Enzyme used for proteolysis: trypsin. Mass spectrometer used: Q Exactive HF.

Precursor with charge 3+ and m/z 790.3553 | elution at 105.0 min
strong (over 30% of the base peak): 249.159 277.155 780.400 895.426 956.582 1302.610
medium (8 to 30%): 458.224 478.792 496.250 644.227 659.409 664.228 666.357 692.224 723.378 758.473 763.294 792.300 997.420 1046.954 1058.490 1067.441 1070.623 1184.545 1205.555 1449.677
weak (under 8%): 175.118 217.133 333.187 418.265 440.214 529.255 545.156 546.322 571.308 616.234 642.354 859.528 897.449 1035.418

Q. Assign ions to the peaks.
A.
175.118,y1 +R
333.187,y3 +SA
496.250,y4 +Y
666.357,y6 +GL
723.378,y7 +G
780.400,y8 +G
895.426,y9 +D
1058.490,y10 +Y
1205.555,y11 +F
1302.610,y12 +P
1449.677,y13 +F
997.420,y17 2+
1046.954,y18 2+ +V
277.155,b2 +YI
1067.441,b8
249.159,a2
529.255,internal HFPF
545.156,internal C(+57.02)C(+57.02)SH

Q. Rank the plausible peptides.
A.
- YIVC(+57.02)C(+57.02)SHFPFYDGGGLYSAR (0.99)

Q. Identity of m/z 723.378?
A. Ion: y7. m/z: 723.378. Corresponds to the last 7 residues (GGLYSAR), charge 1+.

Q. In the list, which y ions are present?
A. y1, y3, y4, y6, y7, y8, y9, y10, y11, y12, y13, y17 and y18.

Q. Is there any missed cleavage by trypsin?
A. Zero missed sites.

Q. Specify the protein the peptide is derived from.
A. Rieske [2Fe-2S] oxygenase (BATR1942_02845, A0ABM5LUR7), residues 231 to 250.